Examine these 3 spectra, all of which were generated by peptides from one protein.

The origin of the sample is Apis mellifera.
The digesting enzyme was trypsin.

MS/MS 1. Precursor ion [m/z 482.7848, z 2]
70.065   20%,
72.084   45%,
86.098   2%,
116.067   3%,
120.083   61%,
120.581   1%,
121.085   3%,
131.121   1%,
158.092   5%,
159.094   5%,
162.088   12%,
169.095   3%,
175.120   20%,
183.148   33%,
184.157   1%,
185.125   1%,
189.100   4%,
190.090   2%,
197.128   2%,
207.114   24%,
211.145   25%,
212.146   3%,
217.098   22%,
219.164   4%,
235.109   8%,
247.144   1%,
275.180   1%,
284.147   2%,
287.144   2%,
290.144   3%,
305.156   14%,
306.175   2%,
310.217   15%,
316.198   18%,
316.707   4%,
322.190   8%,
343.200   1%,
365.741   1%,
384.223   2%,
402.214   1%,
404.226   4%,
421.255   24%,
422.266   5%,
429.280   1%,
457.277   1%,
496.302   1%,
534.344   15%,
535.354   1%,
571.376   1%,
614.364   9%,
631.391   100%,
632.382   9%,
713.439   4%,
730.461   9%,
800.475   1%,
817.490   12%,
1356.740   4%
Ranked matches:
1) FSVPIVFR [0.99]
Peaks accounted for:
- 70.065: immonium P
- 86.098: immonium L/I
- 120.083: immonium F
- 121.085: immonium F iso1
- 158.092: y1-NH3
- 175.120: y1
- 183.148: int(PI-CO)
- 197.128: int(VP)
- 207.114: a2
- 211.145: int(PI)
- 212.146: int(PI) iso1
- 217.098: b2-H2O
- 235.109: b2
- 247.144: int(VF)
- 305.156: y2-NH3
- 306.175: a3
- 310.217: int(VPI)
- 316.198: y5^2
- 322.190: y2
- 365.741: y6^2
- 404.226: y3-NH3
- 421.255: y3
- 422.266: y3 iso1
- 457.277: int(PIVF)
- 534.344: y4
- 535.354: y4 iso1
- 614.364: y5-NH3
- 631.391: y5
- 713.439: y6-NH3
- 730.461: y6
- 800.475: y7-NH3
- 817.490: y7

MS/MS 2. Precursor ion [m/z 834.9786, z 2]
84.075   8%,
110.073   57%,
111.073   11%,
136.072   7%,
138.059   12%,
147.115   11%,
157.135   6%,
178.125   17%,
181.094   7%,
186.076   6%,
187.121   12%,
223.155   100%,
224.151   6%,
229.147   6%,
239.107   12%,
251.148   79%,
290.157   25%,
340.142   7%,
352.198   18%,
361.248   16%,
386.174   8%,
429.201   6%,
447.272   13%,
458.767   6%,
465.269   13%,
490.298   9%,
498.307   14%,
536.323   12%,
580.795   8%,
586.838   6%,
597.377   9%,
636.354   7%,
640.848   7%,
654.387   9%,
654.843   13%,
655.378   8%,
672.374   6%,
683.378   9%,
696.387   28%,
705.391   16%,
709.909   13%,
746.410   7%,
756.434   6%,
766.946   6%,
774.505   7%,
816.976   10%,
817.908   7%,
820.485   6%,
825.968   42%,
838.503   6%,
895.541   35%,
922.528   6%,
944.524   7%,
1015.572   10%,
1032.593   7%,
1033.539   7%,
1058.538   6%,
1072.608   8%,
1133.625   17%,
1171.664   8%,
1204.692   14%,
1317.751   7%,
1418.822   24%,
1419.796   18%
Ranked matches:
1) HITLATHGLAGVHTLK [0.99]
Peaks accounted for:
- 110.073: immonium H
- 147.115: y1
- 223.155: a2
- 251.148: b2
- 352.198: b3
- 361.248: y3
- 447.272: b4-H2O
- 465.269: b4
- 498.307: y4
- 536.323: b5
- 597.377: y5
- 654.387: y6
- 654.843: b13^2
- 696.387: b14-H2O^2
- 705.391: b14^2
- 709.909: y14^2
- 756.434: b7-H2O
- 820.485: y8-H2O
- 825.968: precursor-H2O^2
- 838.503: y8
- 895.541: y9
- 944.524: b9
- 1015.572: b10
- 1032.593: y10
- 1072.608: b11
- 1133.625: y11
- 1171.664: b12
- 1204.692: y12
- 1317.751: y13
- 1418.822: y14

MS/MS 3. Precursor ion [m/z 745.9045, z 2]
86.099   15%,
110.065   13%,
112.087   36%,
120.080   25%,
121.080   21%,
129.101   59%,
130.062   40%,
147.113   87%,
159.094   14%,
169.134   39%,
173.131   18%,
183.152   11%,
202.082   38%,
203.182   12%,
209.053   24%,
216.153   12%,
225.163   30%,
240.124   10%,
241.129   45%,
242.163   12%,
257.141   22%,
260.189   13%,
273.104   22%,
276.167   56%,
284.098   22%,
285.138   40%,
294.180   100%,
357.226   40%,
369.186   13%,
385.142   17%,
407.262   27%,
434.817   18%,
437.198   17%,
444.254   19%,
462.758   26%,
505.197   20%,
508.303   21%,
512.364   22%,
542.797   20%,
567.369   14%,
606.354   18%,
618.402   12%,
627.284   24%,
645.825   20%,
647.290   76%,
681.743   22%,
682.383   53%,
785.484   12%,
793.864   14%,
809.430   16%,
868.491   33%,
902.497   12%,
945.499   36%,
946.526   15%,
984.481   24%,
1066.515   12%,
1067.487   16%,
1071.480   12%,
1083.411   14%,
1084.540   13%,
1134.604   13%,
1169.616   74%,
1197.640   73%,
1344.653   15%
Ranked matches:
1) SLRPLDWDTLFK [0.99]
Peaks accounted for:
- 86.099: immonium L/I
- 112.087: immonium R-NH3
- 120.080: immonium F
- 129.101: y1-H2O
- 147.113: y1
- 159.094: immonium W
- 173.131: a2
- 276.167: y2-H2O
- 294.180: y2
- 357.226: b3
- 407.262: y3
- 508.303: y4
- 567.369: b5
- 627.284: int(PLDWD)
- 645.825: y10^2
- 682.383: b6
- 809.430: y6
- 868.491: b7
- 1066.515: b9-H2O
- 1067.487: b9-NH3
- 1084.540: b9
- 1134.604: y9
- 1169.616: a10
- 1197.640: b10
- 1344.653: b11

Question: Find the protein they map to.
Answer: Pyruvate dehydrogenase E1 component subunit beta (LOC412522, A0A7M7RBA3).

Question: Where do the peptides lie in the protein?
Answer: FSVPIVFR (135-142), HITLATHGLAGVHTLK (233-248), SLRPLDWDTLFK (267-278).

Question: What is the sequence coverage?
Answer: Coverage by residue: 36 of 359 (10%).